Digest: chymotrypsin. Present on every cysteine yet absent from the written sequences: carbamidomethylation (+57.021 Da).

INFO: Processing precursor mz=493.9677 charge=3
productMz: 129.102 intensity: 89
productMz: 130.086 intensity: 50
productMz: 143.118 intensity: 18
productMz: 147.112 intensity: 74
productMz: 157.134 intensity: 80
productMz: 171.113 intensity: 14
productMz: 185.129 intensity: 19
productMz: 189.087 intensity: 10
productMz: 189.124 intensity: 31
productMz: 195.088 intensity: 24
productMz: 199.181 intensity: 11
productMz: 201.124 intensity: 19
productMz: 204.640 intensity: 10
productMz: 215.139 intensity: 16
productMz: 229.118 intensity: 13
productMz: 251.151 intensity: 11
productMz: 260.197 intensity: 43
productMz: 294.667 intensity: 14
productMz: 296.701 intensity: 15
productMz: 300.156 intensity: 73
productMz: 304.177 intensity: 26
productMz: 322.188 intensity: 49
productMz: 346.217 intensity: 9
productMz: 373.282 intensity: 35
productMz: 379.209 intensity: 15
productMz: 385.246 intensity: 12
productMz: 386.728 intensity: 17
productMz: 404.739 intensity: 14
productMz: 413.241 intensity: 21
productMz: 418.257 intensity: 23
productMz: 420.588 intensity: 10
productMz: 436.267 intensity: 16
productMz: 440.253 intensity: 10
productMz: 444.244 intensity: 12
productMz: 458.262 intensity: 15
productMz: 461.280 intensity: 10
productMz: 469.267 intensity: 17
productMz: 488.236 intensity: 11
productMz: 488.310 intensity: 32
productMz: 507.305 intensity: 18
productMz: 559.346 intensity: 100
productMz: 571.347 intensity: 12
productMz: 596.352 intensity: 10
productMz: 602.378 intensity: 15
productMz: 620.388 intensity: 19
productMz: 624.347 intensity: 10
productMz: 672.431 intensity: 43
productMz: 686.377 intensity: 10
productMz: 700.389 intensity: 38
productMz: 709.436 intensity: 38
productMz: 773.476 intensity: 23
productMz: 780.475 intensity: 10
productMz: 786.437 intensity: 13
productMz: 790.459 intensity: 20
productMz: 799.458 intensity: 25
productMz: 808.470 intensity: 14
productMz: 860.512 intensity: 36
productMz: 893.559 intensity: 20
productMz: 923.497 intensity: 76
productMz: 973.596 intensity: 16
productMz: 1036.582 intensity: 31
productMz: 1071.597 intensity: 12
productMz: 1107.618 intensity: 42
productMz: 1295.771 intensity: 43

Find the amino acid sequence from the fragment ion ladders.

Given a precursor m/z of 493.9677 and a charge of 3+, the neutral mass equals 1478.881 Da.

The y ladder begins at 19.018 (water plus a proton) and is read from the C-terminus:
y1 147.112: +128.094 = K
y2 260.197: +113.085 = L/I
y3 373.282: +113.085 = L/I
y4 488.310: +115.028 = D
y5 559.346: +71.036 = A
y6 672.431: +113.085 = L/I
y7 773.476: +101.045 = T
y8 860.512: +87.036 = S
y9 973.596: +113.084 = L/I
y ion 1295.771: +322.175 = a gap that this step does not resolve
Going from the last y ion to the whole peptide (MH+): 184.12 = possibly A + L/I (order not shown)

Take a proton (1.007) as the start and read the b series from the N-terminus:
b2 185.129: +184.122 = possibly A + L/I (order not shown)
b3 322.188: +137.059 = H
b4 379.209: +57.021 = G
b5 507.305: +128.096 = K
b6 620.388: +113.083 = L/I
b8 808.470: +188.082 = possibly S + T (order not shown)
b ion 1107.618: +299.148 = possibly L/I + W (order not shown)
End of the b ladder to MH+ - H2O: 354.26 = a gap that this step does not resolve

The steps fix (184.122 Da)HGKLSTLADLLK, where a mass stands for residues that they leave open. L stands for leucine or isoleucine, which have the same mass.

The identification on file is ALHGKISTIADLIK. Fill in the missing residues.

Gap 184.122 -> AL (184.121)
Peptide mass: 1478.882 Da (calculated).

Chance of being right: 99%
Marked peaks:
- y1-H2O, 129.102
- y1-NH3, 130.086
- y1, 147.112
- a2, 157.134
- b2, 185.129
- ST internal, 189.087
- HG internal, 195.088
- IS internal, 201.124
- TI internal, 215.139
- DL internal, 229.118
- LH internal, 251.151
- y2, 260.197
- IAD internal, 300.156
- b3-H2O, 304.177
- b3, 322.188
- y3, 373.282
- b4, 379.209
- b8^2+, 404.739
- IADL internal, 413.241
- LHGK internal, 436.267
- b9^2+, 461.280
- y4, 488.310
- b5, 507.305
- y5, 559.346
- y11-NH3^2+, 571.347
- b6-H2O, 602.378
- b6, 620.388
- y6, 672.431
- y7, 773.476
- a8, 780.475
- b8-H2O, 790.459
- b8, 808.470
- y8, 860.512
- y9, 973.596
- b11, 1107.618
- y12, 1295.771